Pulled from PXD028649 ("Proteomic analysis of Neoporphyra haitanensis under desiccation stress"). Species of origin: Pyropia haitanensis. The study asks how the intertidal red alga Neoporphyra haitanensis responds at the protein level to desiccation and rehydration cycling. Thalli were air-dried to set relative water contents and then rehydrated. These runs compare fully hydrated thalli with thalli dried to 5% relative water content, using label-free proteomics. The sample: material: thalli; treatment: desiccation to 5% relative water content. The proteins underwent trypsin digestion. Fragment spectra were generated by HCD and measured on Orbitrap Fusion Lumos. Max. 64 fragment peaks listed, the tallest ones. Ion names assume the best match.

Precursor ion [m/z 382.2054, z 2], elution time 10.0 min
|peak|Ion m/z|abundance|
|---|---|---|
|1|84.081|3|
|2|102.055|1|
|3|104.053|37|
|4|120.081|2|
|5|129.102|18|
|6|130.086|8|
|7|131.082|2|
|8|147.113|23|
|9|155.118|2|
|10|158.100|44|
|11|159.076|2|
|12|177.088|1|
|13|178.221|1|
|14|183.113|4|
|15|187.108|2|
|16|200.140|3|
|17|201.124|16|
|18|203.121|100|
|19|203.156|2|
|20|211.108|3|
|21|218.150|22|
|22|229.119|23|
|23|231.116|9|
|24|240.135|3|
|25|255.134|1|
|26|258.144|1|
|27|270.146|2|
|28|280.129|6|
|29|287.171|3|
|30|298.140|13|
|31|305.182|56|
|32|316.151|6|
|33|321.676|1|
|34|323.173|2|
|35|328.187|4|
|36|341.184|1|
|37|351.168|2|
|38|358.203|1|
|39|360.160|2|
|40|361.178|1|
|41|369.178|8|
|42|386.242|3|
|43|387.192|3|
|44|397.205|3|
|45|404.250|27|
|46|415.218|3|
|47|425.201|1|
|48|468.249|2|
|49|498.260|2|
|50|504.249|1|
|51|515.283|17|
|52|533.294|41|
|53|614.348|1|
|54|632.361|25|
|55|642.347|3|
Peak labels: 147.113 y1 | 218.150 y2 | 305.182 y3 | 404.250 y4 | 533.294 y5 | 632.361 y6 | 231.116 b2 | 360.160 b3 | 129.102 y1-H2O | 130.086 y1-NH3 | 200.140 y2-H2O | 201.124 y2-NH3 | 287.171 y3-H2O | 386.242 y4-H2O | 515.283 y5-H2O | 258.144 y5-H2O++ | 614.348 y6-H2O | 203.121 a2 | 131.082 SA-CO internal | 159.076 SA internal | 187.108 VS internal | 211.108 VE-H2O internal | 229.119 VE internal | 298.140 EVS-H2O internal | 316.151 EVS internal | 328.187 VEV internal | 415.218 VEVS internal | 84.081 imm K-NH3 | 102.055 imm E | 104.053 imm M
Best candidate: MVEVSAK
Confidence: 99%
Precursor error: +2.2 ppm; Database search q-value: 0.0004; Order not shown by the fragments: none